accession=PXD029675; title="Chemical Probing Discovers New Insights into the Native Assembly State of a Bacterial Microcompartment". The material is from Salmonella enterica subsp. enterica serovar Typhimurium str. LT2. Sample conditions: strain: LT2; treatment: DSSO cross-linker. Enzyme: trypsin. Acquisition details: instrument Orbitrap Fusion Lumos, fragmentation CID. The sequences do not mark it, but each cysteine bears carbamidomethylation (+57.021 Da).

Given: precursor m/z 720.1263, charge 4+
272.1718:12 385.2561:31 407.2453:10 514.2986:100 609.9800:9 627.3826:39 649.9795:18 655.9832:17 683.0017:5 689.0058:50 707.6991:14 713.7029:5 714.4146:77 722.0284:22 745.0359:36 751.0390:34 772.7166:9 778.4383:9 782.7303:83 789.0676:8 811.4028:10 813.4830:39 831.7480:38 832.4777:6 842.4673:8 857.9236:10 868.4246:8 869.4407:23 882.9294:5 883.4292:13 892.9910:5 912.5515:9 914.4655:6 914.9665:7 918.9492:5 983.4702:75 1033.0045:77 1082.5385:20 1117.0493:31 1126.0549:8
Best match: TGAGPHIMAADEAVKATNTEVVSIELPR, probable
Modifications: none; Formula: C123H205N35O42S; Calculated monoisotopic mass: 2876.4702 Da; Precursor error: +2.0 ppm; Intensity explained: 74%; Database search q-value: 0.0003; Precursor neutral mass: 2876.476 Da; Stretches of unproven order: T1-T17, P27-R28
Labelled peaks: [(272.1718, "y2"), (385.2561, "y3"), (407.2453, "y7++"), (514.2986, "y4"), (627.3826, "y5"), (655.9832, "b20+++"), (689.0058, "b21+++"), (714.4146, "y6"), (722.0284, "b22+++"), (751.0390, "b23+++"), (811.4028, "b17++"), (813.4830, "y7"), (831.7480, "b25+++"), (868.4246, "b18++"), (869.4407, "b26+++"), (912.5515, "y8"), (918.9492, "b19++"), (983.4702, "b20++"), (1033.0045, "b21++"), (1082.5385, "b22++"), (1117.0493, "b23-H2O++"), (1126.0549, "b23++")]